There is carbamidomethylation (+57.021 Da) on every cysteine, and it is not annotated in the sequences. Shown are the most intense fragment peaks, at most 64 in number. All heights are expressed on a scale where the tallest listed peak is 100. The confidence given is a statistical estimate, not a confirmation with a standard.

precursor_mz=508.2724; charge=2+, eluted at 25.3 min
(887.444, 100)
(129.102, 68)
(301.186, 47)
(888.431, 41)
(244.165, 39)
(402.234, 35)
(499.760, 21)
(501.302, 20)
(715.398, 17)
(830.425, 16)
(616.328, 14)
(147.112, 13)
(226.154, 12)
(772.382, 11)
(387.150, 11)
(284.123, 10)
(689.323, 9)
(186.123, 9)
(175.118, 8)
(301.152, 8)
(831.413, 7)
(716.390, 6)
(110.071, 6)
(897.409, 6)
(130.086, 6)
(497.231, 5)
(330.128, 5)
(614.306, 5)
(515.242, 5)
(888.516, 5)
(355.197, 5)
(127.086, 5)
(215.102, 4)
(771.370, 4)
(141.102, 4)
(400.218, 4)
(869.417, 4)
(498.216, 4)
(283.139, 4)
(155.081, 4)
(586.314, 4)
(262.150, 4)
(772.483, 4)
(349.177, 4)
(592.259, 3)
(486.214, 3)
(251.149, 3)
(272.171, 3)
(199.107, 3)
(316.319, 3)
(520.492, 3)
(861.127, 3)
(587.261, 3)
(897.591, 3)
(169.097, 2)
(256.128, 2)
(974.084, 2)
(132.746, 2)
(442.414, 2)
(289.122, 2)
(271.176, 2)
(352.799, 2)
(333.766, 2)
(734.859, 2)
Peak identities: 147.112: y1, 244.165: y2, 301.186: y3, 402.234: y4, 501.302: y5, 616.328: y6, 715.398: y7, 830.425: y8, 887.444: y9, 186.123: b2, 301.152: b3, 400.218: b4, 515.242: b5, 772.382: b8, 129.102: y1-H2O, 130.086: y1-NH3, 226.154: y2-H2O, 169.097: b2-NH3, 283.139: b3-H2O, 284.123: b3-NH3, 497.231: b5-H2O, 498.216: b5-NH3, 349.177: b7-H2O^2+, 499.760: precursor-NH3^2+, 127.086: int(GP-CO), 155.081: int(GP), 215.102: int(DV), 256.128: int(TGP), 330.128: int(DVD), 355.197: int(VTGP), 387.150: int(GDVD)
Candidate sequences: {"KGDVDVTGPK": "strong, 90%"}
PTMs: none
Formula: C43H74N12O16
Theoretical neutral mass: 1014.5346 Da
Mass error: -4.3 ppm
Share of listed intensity explained: 76%
Bond coverage: 9 of 9
Protein: Neuroblast differentiation-associated protein AHNAK (AHNAK, Q09666)
Organism: Homo sapiens
Neutral mass: 1014.530 Da

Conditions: The sample was prepared from Homo sapiens. Sample details: clinical group: histologically normal; time: adult; material: CD8+ T cells; extract: basic reversed-phase peptide fractionation; method: basic reversed-phase fractionation, LTQ Orbitrap Elite; fraction: 24. For these spectra the fragmentation method was HCD.